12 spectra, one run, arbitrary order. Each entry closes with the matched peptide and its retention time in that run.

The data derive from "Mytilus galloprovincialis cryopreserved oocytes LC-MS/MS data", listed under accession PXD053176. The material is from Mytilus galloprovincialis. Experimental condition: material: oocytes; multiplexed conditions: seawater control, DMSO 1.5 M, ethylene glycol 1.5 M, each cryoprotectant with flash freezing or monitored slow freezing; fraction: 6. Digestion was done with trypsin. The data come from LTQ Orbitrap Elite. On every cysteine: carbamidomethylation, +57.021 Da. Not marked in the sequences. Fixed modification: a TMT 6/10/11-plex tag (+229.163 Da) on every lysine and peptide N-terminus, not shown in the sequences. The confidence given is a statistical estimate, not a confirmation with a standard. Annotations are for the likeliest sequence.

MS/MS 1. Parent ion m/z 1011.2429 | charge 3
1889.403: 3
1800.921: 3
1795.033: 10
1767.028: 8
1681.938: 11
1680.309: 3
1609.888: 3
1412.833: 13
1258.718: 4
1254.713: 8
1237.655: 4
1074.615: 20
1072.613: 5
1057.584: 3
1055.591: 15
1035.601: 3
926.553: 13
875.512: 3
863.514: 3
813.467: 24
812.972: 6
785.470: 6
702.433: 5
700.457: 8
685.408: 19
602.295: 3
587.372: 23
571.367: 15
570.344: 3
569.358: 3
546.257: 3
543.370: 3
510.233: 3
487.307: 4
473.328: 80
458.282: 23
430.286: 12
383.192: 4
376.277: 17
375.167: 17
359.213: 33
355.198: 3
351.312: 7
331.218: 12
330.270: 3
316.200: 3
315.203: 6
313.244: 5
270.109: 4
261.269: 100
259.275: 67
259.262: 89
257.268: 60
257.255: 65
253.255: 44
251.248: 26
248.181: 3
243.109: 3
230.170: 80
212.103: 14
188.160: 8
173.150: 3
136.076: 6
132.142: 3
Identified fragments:
ion	m/z
y1	376.277
y2	473.328
y3	587.372
y4	700.457
y5	863.514
y7	1074.615
b1	359.213
b2	458.282
b3	571.367
b4	685.408
b5	813.467
b6	926.553
b7	1055.591
b10++	812.972
b11	1681.938
b12	1795.033
y3-H2O	569.358
y3-NH3	570.344
y7-NH3	1057.584
a1	331.218
a2	430.286
a3	543.370
a5	785.470
int(PDG)	270.109
int(YPN)	375.167
int(PDGL)	383.192
int(PDGLY)	546.257
int(PNYLN)	602.295
immonium Y	136.076
cleaved tag	230.170
Likeliest peptide: EVLNQIEKPDGLYPNYLNPK
Confidence: secure, 99%
Could also be: none
tR = 144.0 min

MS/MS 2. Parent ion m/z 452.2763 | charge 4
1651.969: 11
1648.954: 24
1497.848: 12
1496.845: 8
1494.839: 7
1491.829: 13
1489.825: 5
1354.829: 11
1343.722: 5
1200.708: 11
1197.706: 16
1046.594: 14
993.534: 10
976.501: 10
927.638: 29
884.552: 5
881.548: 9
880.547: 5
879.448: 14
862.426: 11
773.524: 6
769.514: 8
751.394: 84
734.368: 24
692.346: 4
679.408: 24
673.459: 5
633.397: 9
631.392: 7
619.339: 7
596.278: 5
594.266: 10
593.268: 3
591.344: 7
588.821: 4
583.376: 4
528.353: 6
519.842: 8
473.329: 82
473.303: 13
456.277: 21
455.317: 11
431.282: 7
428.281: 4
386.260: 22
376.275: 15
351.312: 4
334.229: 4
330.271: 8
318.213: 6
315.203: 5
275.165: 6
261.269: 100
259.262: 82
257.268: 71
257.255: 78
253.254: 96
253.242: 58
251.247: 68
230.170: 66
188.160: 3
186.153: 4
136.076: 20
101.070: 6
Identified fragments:
ion	m/z
y1	376.275
y2	473.329
y4	927.638
y5++	528.353
b2	473.303
b4	751.394
b5	879.448
b6	976.501
y2-H2O	455.317
y5-NH3++	519.842
b2-NH3	456.277
b3-NH3	619.339
b4-NH3	734.368
b5-NH3	862.426
int(QPK)	583.376
immonium Q	101.070
immonium Y	136.076
cleaved tag	230.170
Likeliest peptide: SRYDQPKPK
Confidence: secure, 99%
Could also be: none
tR = 53.6 min

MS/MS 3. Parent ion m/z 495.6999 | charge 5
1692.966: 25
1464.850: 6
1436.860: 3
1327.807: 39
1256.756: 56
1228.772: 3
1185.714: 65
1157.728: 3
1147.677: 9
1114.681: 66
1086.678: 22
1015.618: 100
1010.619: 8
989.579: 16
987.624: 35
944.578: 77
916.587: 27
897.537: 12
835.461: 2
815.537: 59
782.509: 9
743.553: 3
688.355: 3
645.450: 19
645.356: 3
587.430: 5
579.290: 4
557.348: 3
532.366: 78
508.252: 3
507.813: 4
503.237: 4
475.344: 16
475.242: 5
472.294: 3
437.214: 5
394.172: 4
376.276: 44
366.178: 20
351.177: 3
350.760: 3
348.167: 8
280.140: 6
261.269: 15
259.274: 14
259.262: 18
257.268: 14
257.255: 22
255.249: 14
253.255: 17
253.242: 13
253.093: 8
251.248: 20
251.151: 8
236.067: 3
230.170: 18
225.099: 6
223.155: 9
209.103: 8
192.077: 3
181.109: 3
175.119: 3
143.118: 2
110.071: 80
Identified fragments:
ion	m/z
y1	376.276
y2	475.344
y3	532.366
y4	645.450
y5	782.509
y6	897.537
y7	1010.619
y8	1147.677
b1	587.430
b2++	350.760
b3	815.537
b4	944.578
b5	1015.618
b6	1114.681
b7	1185.714
b8	1256.756
b9	1327.807
b10	1464.850
b12	1692.966
a4	916.587
a5	987.624
a7	1157.728
a8	1228.772
a10	1436.860
int(AH-CO)	181.109
int(AH)	209.103
int(HL-CO)	223.155
int(DH-CO)	225.099
int(HL)	251.151
int(DH)	253.093
int(AAH)	280.140
int(AAAH)	351.177
int(HLD)	366.178
int(AHLD)	437.214
int(HLDH)	503.237
immonium H	110.071
cleaved tag	230.170
Likeliest peptide: KLDEAVAAAHLDHLGVK
Confidence: secure, 99%
Could also be: none
tR = 113.6 min

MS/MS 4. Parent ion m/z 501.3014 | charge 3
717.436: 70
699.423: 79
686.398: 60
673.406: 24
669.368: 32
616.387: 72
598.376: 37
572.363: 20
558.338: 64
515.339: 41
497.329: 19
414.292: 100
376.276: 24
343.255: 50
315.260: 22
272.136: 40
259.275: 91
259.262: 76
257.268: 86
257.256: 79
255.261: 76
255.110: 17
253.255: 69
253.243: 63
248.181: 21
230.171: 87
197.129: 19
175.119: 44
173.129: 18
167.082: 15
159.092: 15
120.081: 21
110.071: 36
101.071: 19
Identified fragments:
ion	m/z
y1	175.119
y5	558.338
y6	686.398
b1	343.255
b2	414.292
b3	515.339
b4	616.387
b5	717.436
y2-NH3	272.136
y6-NH3	669.368
b3-H2O	497.329
b4-H2O	598.376
b5-H2O	699.423
a1	315.260
immonium Q	101.071
cleaved tag	230.171
Likeliest peptide: IATTTVQIGVNR
Confidence: secure, 99%
Could also be: none
tR = 103.4 min

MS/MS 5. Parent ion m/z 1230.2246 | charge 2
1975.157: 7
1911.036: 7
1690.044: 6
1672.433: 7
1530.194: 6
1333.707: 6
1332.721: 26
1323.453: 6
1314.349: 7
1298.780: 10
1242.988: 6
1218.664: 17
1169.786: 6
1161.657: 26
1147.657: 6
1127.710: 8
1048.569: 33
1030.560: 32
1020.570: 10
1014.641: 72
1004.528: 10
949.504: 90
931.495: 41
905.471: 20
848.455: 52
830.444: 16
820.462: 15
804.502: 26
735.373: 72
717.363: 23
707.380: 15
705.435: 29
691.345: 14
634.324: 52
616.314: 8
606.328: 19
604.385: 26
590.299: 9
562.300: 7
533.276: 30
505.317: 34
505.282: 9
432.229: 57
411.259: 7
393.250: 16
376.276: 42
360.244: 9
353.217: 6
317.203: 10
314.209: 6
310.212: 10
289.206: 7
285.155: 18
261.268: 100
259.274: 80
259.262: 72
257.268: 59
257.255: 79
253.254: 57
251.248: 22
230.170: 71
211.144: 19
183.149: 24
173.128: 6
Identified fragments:
ion	m/z
y1	376.276
y2	505.317
y3	604.385
y4	705.435
y5	804.502
y7	1014.641
y10	1298.780
b1	317.203
b2	432.229
b3	533.276
b4	634.324
b5	735.373
b6	848.455
b7	949.504
b8	1048.569
b9	1161.657
b11	1332.721
b4-H2O	616.314
b5-H2O	717.363
b6-H2O	830.444
b7-H2O	931.495
b8-H2O	1030.560
a1	289.206
a3	505.282
a4	606.328
a5	707.380
a6	820.462
a8	1020.570
int(IP-CO)	183.149
int(IP)	211.144
int(IGN)	285.155
int(PIV)	310.212
int(LTV)	314.209
int(PIVT)	411.259
cleaved tag	230.170
Likeliest peptide: SDTTTLTVIGNIPIVTVEK
Confidence: secure, 99%
Could also be: none
tR = 171.9 min

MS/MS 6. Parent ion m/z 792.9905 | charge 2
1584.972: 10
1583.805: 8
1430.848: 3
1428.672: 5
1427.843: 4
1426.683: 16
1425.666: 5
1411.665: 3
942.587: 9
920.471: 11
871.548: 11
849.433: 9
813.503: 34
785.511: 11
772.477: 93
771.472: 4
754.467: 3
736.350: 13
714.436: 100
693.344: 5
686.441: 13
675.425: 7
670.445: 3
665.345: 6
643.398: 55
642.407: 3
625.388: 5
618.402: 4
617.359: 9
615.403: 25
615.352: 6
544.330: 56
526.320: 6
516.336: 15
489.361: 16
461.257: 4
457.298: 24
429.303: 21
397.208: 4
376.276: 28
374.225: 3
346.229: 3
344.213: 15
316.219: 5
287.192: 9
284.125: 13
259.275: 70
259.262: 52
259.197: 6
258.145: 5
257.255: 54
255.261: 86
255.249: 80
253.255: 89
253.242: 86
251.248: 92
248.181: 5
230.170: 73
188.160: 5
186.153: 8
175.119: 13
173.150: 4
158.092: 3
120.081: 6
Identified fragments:
ion	m/z
y1	376.276
y2	489.361
y3	618.402
y4	675.425
y5	772.477
y6	871.548
y7	942.587
b1	287.192
b2	344.213
b3	457.298
b4	544.330
b5	643.398
b6	714.436
b7	813.503
y5-H2O	754.467
b4-H2O	526.320
b5-H2O	625.388
a1	259.197
a2	316.219
a3	429.303
a4	516.336
a5	615.403
a6	686.441
a7	785.511
prec	1584.972
int(GLS)	258.145
int(PGE)	284.125
int(PGEL)	397.208
cleaved tag	230.170
Likeliest peptide: GGLSVAVPGELK
Confidence: secure, 99%
Could also be: none
tR = 122.6 min

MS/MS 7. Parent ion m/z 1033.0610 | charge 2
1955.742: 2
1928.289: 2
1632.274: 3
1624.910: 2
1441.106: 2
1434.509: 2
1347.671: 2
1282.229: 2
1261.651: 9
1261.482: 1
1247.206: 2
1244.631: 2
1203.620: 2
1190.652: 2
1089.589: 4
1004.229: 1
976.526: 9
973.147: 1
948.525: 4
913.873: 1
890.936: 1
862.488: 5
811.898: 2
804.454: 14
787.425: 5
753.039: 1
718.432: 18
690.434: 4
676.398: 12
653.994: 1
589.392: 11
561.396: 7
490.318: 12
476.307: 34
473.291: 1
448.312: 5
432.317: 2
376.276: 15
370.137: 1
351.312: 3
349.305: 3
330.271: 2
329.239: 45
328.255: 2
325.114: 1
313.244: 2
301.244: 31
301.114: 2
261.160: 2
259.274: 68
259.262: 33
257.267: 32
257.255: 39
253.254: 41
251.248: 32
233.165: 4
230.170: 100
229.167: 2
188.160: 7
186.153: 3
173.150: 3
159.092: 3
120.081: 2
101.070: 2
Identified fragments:
ion	m/z
y1	376.276
y2	490.318
y3	676.398
y4	804.454
y7	1089.589
y8	1203.620
y10	1347.671
b1	329.239
b2	476.307
b3	589.392
b4	718.432
b6	862.488
b7	976.526
b10	1261.651
y2-NH3	473.291
y4-NH3	787.425
b10-NH3	1244.631
a1	301.244
a2	448.312
a3	561.396
a4	690.434
int(GDQ)	301.114
immonium Q	101.070
immonium F	120.081
immonium W	159.092
cleaved tag	230.170
Likeliest peptide: VFIESGNLGDQWNK
Confidence: secure, 99%
Could also be: none
tR = 142.5 min

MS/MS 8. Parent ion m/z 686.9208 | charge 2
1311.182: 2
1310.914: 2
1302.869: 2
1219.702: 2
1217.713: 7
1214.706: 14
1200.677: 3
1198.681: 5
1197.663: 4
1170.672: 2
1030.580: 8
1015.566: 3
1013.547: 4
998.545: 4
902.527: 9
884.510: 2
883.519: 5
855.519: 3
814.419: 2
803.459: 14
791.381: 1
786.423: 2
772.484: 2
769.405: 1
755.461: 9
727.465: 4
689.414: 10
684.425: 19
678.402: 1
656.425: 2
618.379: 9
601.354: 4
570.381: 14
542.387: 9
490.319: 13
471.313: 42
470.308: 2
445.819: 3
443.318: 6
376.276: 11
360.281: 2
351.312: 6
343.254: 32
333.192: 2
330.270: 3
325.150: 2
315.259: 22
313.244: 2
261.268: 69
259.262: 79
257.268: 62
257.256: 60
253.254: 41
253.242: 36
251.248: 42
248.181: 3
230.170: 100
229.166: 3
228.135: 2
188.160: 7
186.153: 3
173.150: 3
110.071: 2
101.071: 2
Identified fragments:
ion	m/z
y1	376.276
y2	490.319
y3	618.379
y4	689.414
y5	803.459
y6	902.527
y7	1030.580
b1	343.254
b2	471.313
b3	570.381
b4	684.425
b5	755.461
b6	883.519
y3-NH3	601.354
a1	315.259
a2	443.318
a3	542.387
a4	656.425
a5	727.465
prec-NH3++	678.402
immonium Q	101.071
cleaved tag	230.170
Likeliest peptide: LQVNAQNK
Confidence: secure, 99%
Could also be: none
tR = 78.9 min

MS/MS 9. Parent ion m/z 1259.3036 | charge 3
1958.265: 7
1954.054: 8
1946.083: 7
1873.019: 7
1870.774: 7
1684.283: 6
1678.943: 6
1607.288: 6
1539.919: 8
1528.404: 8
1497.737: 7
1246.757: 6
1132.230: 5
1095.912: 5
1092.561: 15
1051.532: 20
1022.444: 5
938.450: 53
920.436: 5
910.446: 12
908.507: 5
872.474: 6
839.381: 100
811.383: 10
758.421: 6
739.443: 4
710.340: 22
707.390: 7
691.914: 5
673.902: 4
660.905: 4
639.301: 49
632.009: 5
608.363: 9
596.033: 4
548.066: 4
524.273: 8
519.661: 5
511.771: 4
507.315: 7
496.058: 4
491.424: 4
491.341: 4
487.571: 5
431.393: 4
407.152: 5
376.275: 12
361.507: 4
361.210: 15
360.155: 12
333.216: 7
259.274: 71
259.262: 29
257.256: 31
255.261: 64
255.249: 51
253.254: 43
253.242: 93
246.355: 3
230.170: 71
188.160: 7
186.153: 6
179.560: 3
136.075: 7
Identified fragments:
ion	m/z
y1	376.275
y2	507.315
y3	608.363
y5	872.474
y7	1092.561
y10	1497.737
b1	361.210
b2	524.273
b3	639.301
b4	710.340
b5	839.381
b6	938.450
b7	1051.532
b6-H2O	920.436
a1	333.216
a5	811.383
int(PFD)	360.155
int(GKYE)	707.390
immonium Y	136.075
cleaved tag	230.170
Likeliest peptide: MYDAEVIPFDYQYGKYELGYTYTMK
Confidence: secure, 99%
Could also be: none
tR = 176.5 min

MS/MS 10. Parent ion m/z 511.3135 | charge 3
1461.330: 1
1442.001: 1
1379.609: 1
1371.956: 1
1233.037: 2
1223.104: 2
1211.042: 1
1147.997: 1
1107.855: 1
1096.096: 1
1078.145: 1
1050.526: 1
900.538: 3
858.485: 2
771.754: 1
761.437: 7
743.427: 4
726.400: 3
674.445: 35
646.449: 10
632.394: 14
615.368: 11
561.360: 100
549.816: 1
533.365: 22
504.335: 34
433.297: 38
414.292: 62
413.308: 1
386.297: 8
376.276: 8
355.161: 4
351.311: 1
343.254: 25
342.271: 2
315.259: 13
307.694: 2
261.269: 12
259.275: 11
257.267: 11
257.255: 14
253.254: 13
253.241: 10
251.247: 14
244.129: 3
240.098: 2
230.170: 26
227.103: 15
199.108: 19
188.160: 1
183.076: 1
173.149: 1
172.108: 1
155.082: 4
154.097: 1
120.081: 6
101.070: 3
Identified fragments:
ion	m/z
y1	376.276
y2	433.297
y3	504.335
y4	632.394
y5	761.437
y6	858.485
b1	343.254
b2	414.292
b3	561.360
b4	674.445
b6	900.538
y4-NH3	615.368
y5-H2O	743.427
a1	315.259
a2	386.297
a3	533.365
a4	646.449
int(PE-CO)	199.108
int(PE)	227.103
int(PEQ)	355.161
immonium Q	101.070
immonium F	120.081
cleaved tag	230.170
Likeliest peptide: IAFIPEQAGK
Confidence: secure, 99%
Could also be: none
tR = 125.6 min

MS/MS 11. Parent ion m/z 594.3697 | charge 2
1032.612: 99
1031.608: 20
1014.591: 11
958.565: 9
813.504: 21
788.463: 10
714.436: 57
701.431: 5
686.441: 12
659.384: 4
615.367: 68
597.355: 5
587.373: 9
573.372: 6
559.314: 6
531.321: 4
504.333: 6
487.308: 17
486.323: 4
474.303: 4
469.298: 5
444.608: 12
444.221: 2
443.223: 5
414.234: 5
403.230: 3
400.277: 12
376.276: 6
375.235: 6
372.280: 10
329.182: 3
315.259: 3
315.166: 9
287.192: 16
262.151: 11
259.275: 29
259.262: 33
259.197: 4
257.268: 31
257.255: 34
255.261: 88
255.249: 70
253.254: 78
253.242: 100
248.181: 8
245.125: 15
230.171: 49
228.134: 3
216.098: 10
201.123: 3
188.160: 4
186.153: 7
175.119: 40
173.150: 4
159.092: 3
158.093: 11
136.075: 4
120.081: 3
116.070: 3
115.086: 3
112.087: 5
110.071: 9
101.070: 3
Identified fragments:
ion	m/z
y1	175.119
y2	262.151
y3	375.235
y4	474.303
y5	573.372
y6	701.431
y7	788.463
b1	287.192
b2	400.277
b3	487.308
b4	615.367
b5	714.436
b6	813.504
y1-NH3	158.093
y2-NH3	245.125
b3-H2O	469.298
b4-H2O	597.355
a1	259.197
a2	372.280
a4	587.373
a5	686.441
int(SQV)	315.166
int(ISQ)	329.182
int(SQVV)	414.234
immonium Q	101.070
immonium R-NH3	112.087
cleaved tag	230.171
Likeliest peptide: GISQVVLSR
Confidence: secure, 99%
Could also be: none
tR = 91.9 min

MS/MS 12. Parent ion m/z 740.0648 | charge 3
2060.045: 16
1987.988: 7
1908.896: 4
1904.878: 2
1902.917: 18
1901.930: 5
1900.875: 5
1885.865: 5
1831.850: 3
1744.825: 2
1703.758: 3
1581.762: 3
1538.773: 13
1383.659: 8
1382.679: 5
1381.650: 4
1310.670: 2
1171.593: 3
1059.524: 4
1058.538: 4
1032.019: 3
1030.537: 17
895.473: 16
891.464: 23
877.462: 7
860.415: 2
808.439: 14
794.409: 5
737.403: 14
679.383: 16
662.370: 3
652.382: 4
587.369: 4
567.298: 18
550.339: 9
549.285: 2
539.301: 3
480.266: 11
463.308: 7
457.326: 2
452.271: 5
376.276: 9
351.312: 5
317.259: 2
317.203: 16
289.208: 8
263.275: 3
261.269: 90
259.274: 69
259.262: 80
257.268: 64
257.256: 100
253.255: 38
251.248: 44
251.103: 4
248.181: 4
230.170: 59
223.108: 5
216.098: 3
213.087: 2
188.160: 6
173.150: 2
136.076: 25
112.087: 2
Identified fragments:
ion	m/z
y1	376.276
y2	463.308
y3	550.339
y4	679.383
y5	794.409
y6	891.464
b1	317.203
b2	480.266
b3	567.298
b5	737.403
b6	808.439
b7	895.473
b8	1058.538
y7-NH3	1030.537
b3-H2O	549.285
b7-H2O	877.462
a1	289.208
a2	452.271
a3	539.301
int(GAS)	216.098
immonium R-NH3	112.087
immonium Y	136.076
cleaved tag	230.170
Likeliest peptide: SYSIGASYLRPDESSK
Confidence: secure, 99%
Could also be: none
tR = 104.4 min